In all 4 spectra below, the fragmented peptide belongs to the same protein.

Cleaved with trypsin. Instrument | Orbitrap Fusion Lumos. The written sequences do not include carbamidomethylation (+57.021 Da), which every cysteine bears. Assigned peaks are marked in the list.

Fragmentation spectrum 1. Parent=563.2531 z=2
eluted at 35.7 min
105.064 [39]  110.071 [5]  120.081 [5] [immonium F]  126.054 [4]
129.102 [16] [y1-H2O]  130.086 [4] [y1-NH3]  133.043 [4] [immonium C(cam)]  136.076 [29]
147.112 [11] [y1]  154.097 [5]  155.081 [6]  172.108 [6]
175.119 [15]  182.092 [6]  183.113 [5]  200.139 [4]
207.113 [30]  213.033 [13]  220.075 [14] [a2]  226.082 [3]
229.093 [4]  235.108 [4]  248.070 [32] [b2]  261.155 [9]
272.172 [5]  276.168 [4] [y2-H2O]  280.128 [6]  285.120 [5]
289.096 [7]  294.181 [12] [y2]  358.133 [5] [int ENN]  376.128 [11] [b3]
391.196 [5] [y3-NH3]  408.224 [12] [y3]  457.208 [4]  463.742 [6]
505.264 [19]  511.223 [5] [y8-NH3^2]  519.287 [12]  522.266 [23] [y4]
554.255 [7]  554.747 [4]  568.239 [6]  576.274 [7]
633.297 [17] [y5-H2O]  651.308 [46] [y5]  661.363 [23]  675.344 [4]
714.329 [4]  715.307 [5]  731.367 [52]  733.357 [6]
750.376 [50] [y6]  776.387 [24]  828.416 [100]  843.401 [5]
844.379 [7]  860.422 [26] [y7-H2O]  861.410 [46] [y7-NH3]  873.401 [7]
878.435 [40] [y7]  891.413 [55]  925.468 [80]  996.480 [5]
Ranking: {"SCQVENNFK": "99%"}

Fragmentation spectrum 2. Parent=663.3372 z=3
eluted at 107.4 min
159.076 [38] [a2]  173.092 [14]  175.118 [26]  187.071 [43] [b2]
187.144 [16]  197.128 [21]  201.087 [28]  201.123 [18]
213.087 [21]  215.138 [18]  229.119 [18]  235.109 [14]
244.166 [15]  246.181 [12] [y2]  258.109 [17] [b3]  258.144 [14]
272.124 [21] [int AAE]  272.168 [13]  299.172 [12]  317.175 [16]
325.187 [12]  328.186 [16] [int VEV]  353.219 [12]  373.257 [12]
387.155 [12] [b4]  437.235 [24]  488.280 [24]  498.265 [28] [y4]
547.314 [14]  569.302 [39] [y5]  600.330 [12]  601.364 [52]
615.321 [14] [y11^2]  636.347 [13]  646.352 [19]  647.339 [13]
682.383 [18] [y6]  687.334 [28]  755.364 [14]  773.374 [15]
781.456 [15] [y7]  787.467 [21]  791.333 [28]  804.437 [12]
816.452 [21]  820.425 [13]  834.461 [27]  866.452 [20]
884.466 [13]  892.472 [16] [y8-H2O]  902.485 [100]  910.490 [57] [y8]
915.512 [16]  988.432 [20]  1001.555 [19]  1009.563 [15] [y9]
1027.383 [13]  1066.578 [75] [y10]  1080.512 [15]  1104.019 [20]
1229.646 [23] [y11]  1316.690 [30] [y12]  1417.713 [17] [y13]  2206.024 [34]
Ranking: {"N(+0.98)AAEALTSYGVEVIAHDVK": "95%"}

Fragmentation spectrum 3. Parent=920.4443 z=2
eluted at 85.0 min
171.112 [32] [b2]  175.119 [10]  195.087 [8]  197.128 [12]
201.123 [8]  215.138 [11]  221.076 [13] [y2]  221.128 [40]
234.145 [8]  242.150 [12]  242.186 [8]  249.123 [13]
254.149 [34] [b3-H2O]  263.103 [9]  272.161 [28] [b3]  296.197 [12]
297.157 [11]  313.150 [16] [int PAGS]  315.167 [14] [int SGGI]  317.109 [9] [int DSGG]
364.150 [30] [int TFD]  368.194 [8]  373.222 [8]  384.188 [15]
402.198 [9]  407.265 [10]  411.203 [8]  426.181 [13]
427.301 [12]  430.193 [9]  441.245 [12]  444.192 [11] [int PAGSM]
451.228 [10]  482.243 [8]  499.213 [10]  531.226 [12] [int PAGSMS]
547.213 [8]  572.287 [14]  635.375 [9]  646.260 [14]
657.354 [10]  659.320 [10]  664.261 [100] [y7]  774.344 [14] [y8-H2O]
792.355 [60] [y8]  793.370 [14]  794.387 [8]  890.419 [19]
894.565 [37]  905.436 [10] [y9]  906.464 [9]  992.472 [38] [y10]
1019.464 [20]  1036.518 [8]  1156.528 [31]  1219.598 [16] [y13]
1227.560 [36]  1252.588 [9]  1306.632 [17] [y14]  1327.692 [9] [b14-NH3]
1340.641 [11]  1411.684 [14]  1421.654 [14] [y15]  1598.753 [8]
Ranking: {"GITFDSGGISIKPAGSMSD": "99%"}

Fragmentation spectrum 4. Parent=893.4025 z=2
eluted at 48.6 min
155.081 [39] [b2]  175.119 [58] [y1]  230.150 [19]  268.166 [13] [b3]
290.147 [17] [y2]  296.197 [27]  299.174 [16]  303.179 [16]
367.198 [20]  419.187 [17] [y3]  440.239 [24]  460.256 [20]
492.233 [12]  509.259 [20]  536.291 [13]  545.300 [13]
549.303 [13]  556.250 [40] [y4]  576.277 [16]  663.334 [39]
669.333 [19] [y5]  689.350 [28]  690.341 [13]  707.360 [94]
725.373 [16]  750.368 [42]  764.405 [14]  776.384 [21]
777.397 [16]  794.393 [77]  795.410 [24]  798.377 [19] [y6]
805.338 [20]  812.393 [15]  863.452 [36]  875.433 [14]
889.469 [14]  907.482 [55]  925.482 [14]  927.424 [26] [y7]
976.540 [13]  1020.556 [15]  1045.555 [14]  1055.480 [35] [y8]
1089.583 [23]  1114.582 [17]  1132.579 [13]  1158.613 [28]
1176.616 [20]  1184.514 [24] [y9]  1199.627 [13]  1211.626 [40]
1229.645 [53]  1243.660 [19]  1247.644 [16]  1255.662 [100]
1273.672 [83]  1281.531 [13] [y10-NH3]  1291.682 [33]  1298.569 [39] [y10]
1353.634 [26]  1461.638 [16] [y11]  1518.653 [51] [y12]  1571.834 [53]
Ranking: {"PGLGYNEQEEIHEDR": "99%"}

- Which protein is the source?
  Cytosol aminopeptidase (g.16878, A0A1B6FFC7, Cuerna arida).

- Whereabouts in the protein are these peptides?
  SCQVENNFK (36-44), PGLGYNEQEEIHEDR (115-129), NAAEALTSYGVEVIAHDVK (232-250), GITFDSGGISIKPAGSMSD (294-312).

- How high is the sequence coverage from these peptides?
  62 of 527 residues; coverage 12%.